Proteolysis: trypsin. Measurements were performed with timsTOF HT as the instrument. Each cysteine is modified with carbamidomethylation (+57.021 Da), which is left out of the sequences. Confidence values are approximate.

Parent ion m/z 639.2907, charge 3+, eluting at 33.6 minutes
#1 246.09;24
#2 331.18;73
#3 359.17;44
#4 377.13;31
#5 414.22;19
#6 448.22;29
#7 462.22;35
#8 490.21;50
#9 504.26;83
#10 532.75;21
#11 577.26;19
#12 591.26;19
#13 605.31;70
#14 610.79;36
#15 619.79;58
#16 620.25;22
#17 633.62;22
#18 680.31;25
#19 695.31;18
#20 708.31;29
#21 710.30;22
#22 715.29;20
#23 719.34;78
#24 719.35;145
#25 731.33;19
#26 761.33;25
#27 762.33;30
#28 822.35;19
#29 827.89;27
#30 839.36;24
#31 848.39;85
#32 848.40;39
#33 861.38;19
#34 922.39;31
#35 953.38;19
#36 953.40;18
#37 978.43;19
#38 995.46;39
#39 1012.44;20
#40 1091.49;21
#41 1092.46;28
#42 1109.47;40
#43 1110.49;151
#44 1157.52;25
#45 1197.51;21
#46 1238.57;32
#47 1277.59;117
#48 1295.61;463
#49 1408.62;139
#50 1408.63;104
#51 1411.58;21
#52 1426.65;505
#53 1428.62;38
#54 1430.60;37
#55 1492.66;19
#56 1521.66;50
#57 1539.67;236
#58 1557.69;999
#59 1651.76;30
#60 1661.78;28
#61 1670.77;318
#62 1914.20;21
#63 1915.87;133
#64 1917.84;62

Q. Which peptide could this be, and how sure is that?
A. GGMIMMGKDFENTYGHK - very high, 99%

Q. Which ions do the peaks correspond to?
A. 246.09 [b3], 331.18 [a4], 359.17 [b4], 448.22 [int. GKDF], 462.22 [a5], 490.21 [b5], 504.26 [y4], 605.31 [y5], 610.79 [y10-H2O++], 619.79 [y10++], 633.62 [prec-NH3+++], 719.35 [y6], 848.39 [y7], 978.43 [y8-NH3], 995.46 [y8], 1092.46 [y9-H2O], 1110.49 [y9], 1197.51 [b11], 1238.57 [y10], 1277.59 [y11-H2O], 1295.61 [y11], 1408.63 [y12-H2O], 1426.65 [y12], 1539.67 [y13-H2O], 1557.69 [y13], 1670.77 [y14]

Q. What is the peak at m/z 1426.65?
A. The signal at m/z 1426.65 is annotated y12: the last 12 residues (MGKDFENTYGHK), charge 1+.

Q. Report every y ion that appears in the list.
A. y4, y5, y6, y7, y8, y9, y10, y11, y12, y13 and y14.

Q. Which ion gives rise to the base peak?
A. For m/z 1557.69, the assignment is y13: the last 13 residues (MMGKDFENTYGHK), charge 1+.

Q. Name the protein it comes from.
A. Serine hydroxymethyltransferase (glyA, A0A3M7TFI4), residues 226 to 242.